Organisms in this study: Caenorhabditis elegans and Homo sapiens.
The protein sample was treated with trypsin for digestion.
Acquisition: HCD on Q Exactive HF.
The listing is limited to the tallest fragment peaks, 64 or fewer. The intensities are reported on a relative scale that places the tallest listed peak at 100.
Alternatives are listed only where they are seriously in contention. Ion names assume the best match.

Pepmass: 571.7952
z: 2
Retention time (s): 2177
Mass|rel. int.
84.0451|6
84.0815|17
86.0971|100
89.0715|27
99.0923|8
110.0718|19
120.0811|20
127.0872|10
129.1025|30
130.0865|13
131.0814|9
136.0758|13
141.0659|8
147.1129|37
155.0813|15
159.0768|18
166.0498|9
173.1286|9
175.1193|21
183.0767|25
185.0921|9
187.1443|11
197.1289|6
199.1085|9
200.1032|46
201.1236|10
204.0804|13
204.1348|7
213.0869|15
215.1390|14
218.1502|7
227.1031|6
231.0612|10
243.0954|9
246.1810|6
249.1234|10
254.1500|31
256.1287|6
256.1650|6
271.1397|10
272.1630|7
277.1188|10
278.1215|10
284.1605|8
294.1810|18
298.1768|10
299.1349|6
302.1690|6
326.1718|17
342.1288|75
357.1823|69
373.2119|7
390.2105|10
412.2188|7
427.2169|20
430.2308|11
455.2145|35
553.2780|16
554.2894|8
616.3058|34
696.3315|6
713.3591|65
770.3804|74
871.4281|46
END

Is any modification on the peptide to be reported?
No reportable modification.

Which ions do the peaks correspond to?
mz,ion
175.1193,y(1) +R
390.2105,y(3) +NT
616.3058,y(5) +PE
713.3591,y(6) +P
357.1823,y(6)^2
770.3804,y(7) +G
871.4281,y(8) +T
159.0768,b(2) +AS
272.1630,b(3) +L
373.2119,b(4) +T
430.2308,b(5) +G
696.3315,y(6)-NH3
427.2169,y(8)-H2O^2
141.0659,b(2)-H2O
254.1500,b(3)-H2O
412.2188,b(5)-H2O
131.0814,a(2)
127.0872,int(GP-CO)
155.0813,int(GP)
173.1286,int(SL-CO)
187.1443,int(LT-CO)
197.1289,int(LT-H2O)
199.1085,int(PE-CO)
201.1236,int(SL)
215.1390,int(LT)
227.1031,int(PE)
256.1287,int(TGP)
284.1605,int(SLT-H2O)
302.1690,int(SLT)
84.0451,E-H2O immonium
86.0971,L/I immonium

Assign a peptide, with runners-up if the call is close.
ASLTGPPENTR
Estimated probability: 0.99

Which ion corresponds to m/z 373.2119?
The peak at m/z 373.2119 is b(4): the first 4 residues (ASLT), charge 1+.